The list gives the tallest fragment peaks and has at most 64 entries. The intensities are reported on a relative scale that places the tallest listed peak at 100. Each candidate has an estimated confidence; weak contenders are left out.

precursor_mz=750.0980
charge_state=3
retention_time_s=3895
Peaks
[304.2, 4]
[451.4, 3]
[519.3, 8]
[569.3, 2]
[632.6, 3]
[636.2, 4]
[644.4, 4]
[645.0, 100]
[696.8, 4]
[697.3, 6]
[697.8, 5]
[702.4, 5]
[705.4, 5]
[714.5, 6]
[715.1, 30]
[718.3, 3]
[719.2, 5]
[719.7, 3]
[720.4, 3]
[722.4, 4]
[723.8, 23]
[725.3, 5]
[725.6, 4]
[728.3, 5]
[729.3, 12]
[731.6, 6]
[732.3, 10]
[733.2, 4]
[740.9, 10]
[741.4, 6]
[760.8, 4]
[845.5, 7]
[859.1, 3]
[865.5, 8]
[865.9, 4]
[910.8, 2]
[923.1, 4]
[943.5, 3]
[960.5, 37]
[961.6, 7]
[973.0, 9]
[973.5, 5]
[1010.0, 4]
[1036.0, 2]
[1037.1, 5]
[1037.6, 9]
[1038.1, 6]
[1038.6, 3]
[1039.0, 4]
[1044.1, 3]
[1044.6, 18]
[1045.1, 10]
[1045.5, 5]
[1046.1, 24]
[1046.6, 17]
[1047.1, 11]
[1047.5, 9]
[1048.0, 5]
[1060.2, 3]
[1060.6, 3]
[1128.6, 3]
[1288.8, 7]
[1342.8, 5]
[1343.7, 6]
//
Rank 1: [TMTpro]-VDLVNDGK[TMTpro]APVVEER, 99%
Mods: a TMTpro tag on the N-terminus and a TMTpro tag on K8 | Formula: C86[13C]14H168N22[15N]4O31 | Explained intensity: 41% | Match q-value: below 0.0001 | Protein match: GDP-mannose 6-dehydrogenase (KY5_0166c, A0A291Q116) | Residues: 36-50 | Taxon: Streptomyces formicae | Neutral mass: 2247.272 Da
Annotation: y9^2+ 645.0; b6 960.5; b14^2+ 1037.6; b13^2+ 973.0; y13^2+ 865.5; b2 519.3; b6 M+1 961.6; b5 845.5; y9 1288.8; b4 731.6; y10^2+ 702.4; y6 728.3; b8^2+ 725.6; y14^2+ 923.1; y2 304.2; b11^2+ 859.1; b6-NH3 943.5

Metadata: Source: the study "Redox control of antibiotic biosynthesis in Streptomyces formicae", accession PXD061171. The sample was sourced from Streptomyces formicae. The sample: material: whole-cell biomass; medium: SFM agar; time: 5 days growth. Proteins were digested with trypsin. Setup: Orbitrap Eclipse, CID. MS2 resolution: low (0.5 m/z tolerance).